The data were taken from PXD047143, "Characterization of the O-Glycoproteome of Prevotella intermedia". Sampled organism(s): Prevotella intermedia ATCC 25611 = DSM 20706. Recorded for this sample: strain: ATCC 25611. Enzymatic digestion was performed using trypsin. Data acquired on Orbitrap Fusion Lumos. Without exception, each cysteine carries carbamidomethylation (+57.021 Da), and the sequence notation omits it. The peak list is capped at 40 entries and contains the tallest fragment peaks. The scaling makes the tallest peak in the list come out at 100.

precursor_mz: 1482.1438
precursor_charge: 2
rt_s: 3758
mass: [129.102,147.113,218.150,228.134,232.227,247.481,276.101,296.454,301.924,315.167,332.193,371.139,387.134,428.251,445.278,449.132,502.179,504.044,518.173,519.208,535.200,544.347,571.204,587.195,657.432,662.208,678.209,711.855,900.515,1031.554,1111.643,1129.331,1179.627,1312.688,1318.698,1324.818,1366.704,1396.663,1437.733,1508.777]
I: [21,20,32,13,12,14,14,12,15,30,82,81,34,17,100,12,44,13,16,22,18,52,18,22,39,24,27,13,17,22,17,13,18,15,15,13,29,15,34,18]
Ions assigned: 147.113 = y1, 218.150 = y2, 332.193 = y3, 445.278 = y4, 544.347 = y5, 657.432 = y6, 900.515 = y8, 1031.554 = y9, 1366.704 = y12, 1437.733 = y13, 1508.777 = y14, 276.101 = b2, 535.200 = b4, 129.102 = y1-H2O, 315.167 = y3-NH3, 428.251 = y4-NH3, 387.134 = b3-NH3, 518.173 = b4-NH3, 678.209 = b5-NH3, 228.134 = int LN
Peptide: QM(ox)QMCMQQNMQAASTFMQDLVLNAK
Certainty: tentative
Other candidates: QMQMCMQQNM(ox)QAASTFMQDLVLNAK, doubtful; QMQMCM(ox)QQNMQAASTFMQDLVLNAK, doubtful; QMQM(ox)CMQQNMQAASTFMQDLVLNAK, doubtful